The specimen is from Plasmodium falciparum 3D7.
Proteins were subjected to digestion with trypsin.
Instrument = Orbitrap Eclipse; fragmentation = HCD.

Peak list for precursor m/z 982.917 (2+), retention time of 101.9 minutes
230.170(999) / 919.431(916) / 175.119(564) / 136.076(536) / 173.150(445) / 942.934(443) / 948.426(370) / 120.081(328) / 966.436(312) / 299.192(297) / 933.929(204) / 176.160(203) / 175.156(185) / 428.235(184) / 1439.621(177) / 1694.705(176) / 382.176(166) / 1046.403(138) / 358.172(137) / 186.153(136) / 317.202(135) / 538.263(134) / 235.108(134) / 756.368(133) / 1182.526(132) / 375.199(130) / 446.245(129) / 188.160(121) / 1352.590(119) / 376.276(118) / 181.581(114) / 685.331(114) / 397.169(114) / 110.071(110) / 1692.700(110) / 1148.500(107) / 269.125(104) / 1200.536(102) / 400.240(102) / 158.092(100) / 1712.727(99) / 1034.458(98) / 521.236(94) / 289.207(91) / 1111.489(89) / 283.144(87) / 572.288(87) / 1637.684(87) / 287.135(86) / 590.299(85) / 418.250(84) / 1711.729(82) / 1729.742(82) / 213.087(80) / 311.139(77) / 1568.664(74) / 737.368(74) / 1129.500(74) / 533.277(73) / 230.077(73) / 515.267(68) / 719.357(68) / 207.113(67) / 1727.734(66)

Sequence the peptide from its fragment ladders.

Precursor (2+) at m/z 982.917: neutral mass 1963.819 Da.

y-ion series, C-terminus onward, starting at 19.018 (water plus a proton):
y1 175.119: +156.101 = R
y3 375.199: +200.080 = maybe A + E; order not shown
y4 538.263: +163.064 = Y
y5 685.331: +147.068 = F
y6 756.368: +71.037 = A
y7 919.431: +163.063 = Y
y8 1034.458: +115.027 = D
y9 1148.500: +114.042 = N
y11 1352.590: +204.090 = maybe F + G; order not shown
y12 1439.621: +87.031 = S
y13 1568.664: +129.043 = E
Interval from the last y ion to the full peptide (MH+): 396.16 = S(+79.97) with the terminal +229.16

The b-ion series, read from the N-terminus, with a start of 1.007 (one proton):
b1 397.169: +396.162 = S(+79.97) with the terminal +229.16
b? 1046.403: +649.234 = a gap of unknown composition

Sequence with mass gaps: [TMT6plex]-S[Phospho]ES[gap 204.090]NDYAFY[gap 200.080]R.

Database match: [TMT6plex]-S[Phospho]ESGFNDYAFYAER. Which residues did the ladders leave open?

GF accounts for the 204.090 gap (calc. 204.090).
AE accounts for the 200.080 gap (calc. 200.080).
Calculated mass 1963.819 Da; observed 1963.819 Da.

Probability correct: 95%
Competing matches: [TMT6plex]-SES[Phospho]GFNDYAFYAER: 5%
Peak annotations, taking the likeliest candidate: 175.119 is y1 +R, 375.199 is y3 +AE, 538.263 is y4 +Y, 685.331 is y5 +F, 756.368 is y6 +A, 919.431 is y7 +Y, 1034.458 is y8 +D, 1148.500 is y9 +N, 1352.590 is y11 +GF, 1439.621 is y12 +S, 1568.664 is y13 +E, 397.169 is b1 +[TMT6plex]-S[Phospho], 1046.403 is b7, 158.092 is y1-NH3, 287.135 is y2-NH3, 358.172 is y3-NH3, 521.236 is y4-NH3, 428.235 is b2-H3PO4, 515.267 is b3-H3PO4, 572.288 is b4-H3PO4, 719.357 is b5-H3PO4, 948.426 is b7-H3PO4, 1111.489 is b8-H3PO4, 1182.526 is b9-H3PO4, 933.929 is p-H3PO4^2+, 207.113 is internal-YA-CO, 230.077 is internal-ND, 235.108 is internal-YA, 283.144 is internal-FY-CO, 311.139 is internal-FY, 382.176 is internal-YAF, 120.081 is F immonium, 136.076 is Y immonium, 230.170 is intact tag